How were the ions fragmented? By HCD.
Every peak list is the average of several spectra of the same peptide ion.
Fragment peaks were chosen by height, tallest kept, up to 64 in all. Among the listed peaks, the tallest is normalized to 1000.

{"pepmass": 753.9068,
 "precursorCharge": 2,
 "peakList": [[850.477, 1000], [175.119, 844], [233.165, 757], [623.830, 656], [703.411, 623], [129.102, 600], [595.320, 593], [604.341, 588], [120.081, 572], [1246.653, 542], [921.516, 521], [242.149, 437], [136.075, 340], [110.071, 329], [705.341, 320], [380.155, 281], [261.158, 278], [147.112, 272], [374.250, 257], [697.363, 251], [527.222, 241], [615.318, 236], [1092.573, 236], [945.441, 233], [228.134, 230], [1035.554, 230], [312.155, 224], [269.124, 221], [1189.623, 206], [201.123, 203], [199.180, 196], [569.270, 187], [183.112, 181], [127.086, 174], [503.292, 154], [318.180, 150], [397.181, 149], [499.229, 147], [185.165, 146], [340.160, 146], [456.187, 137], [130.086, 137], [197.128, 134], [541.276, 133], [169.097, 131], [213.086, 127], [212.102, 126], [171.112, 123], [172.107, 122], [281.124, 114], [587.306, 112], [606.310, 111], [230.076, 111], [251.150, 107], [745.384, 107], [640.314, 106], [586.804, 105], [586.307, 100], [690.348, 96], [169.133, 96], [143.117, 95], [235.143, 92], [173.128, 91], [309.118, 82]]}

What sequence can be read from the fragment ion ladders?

Converting the precursor at m/z 753.9068 (2+) to neutral mass gives 1505.799 Da.

y ladder from the C-terminus, baseline water + proton = 19.018:
y1 175.119: +156.101 = R
y3 374.250: +199.131 = a gap consistent with A + K
y4 503.292: +129.042 = E
y5 604.341: +101.049 = T
y6 703.411: +99.070 = V
y7 850.477: +147.066 = F
y8 921.516: +71.039 = A
y9 1035.554: +114.038 = N
y10 1092.573: +57.019 = G
y11 1189.623: +97.050 = P
y12 1246.653: +57.030 = G
Gap from the last y ion to MH+: 260.15 = a gap consistent with F + L/I

Beginning at a proton (1.007), read the b ions from the N-terminus:
b2 261.158: +260.151 = a gap consistent with F + L/I
b3 318.180: +57.022 = G

These steps get as far as {260.151}GPGNAFVTE{199.131}R, leaving the gaps open.

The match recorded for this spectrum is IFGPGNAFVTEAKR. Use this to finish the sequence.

260.151: IF, 260.152 by calculation
199.131: AK, 199.132 by calculation
Calculated mass 1505.799 Da; observed 1505.799 Da.

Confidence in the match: very strong
Fragment ions:
120.081	Imm-F
173.128	int VT-CO
175.119	y1
183.112	int VT-H2O
201.123	int VT
212.102	int GPG
233.165	a2
261.158	b2
269.124	int PGN
318.180	b3
340.160	int PGNA
374.250	y3
503.292	y4
569.270	b6-NH3
586.804	y11-NH3++
587.306	y11-NH3++ isotope
595.320	y11++
604.341	y5
615.318	y12-NH3++
623.830	y12++
640.314	b7-NH3
697.363	y13++
703.411	y6
745.384	parent-NH3++
850.477	y7
921.516	y8
1035.554	y9
1092.573	y10
1189.623	y11
1246.653	y12